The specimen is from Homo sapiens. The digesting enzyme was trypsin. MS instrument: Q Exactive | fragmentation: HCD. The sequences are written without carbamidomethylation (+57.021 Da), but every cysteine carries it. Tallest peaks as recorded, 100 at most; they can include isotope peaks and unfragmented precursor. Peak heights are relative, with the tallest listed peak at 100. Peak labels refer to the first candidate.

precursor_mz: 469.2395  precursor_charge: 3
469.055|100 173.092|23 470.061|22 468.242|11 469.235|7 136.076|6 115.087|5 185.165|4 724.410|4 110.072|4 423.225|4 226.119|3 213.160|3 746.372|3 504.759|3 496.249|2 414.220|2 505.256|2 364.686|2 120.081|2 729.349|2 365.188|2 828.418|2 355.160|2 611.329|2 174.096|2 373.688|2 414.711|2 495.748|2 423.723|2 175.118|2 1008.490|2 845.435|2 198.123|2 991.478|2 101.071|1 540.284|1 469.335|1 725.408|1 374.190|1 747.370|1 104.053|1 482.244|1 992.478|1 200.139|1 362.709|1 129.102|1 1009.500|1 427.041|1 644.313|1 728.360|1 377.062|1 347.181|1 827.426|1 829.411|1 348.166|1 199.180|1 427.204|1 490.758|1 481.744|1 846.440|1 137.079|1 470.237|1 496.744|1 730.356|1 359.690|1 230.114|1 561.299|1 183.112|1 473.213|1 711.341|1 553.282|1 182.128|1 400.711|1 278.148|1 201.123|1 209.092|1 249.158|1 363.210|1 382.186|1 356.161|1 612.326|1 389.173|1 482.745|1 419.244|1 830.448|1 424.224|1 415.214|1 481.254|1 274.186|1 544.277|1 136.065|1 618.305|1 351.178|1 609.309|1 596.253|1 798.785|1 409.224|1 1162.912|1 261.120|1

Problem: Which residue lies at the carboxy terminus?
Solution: The residue is glycine (G).

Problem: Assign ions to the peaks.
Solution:
173.092,y2
609.309,b5
746.372,b6
373.688,b6^2
845.435,b7
423.225,b7^2
1008.490,b8
504.759,b8^2
553.282,b9^2
347.181,b3-18
348.166,b3-17
728.360,b6-18
729.349,b6-17
364.686,b6-18^2
827.426,b7-18
828.418,b7-17
414.220,b7-18^2
414.711,b7-17^2
991.478,b8-17
495.748,b8-18^2
496.249,b8-17^2
544.277,b9-18^2
101.071,a1
200.139,a2
469.235,parent^3
198.123,int PQ-28
226.119,int PQ
382.186,int HPF
481.254,int VHPF
110.072,Imm-H
120.081,Imm-F
136.076,Imm-Y
137.079,Imm-Y 13C
174.096,y2 13C
365.188,b6-18^2 13C
374.190,b6^2 13C
415.214,b7-17^2 13C
423.723,b7^2 13C
424.224,b7^2 13C2
505.256,b8^2 13C
730.356,b6-17 13C
747.370,b6 13C
846.440,b7 13C
992.478,b8-17 13C
1009.500,b8 13C

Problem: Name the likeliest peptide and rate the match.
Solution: QVHPFHVYPQPG
Assignment confidence: secure

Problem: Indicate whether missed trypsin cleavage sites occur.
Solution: There are none.

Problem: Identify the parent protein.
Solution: BAG family molecular chaperone regulator 3 (BAG3, O95817), residues 107 to 118.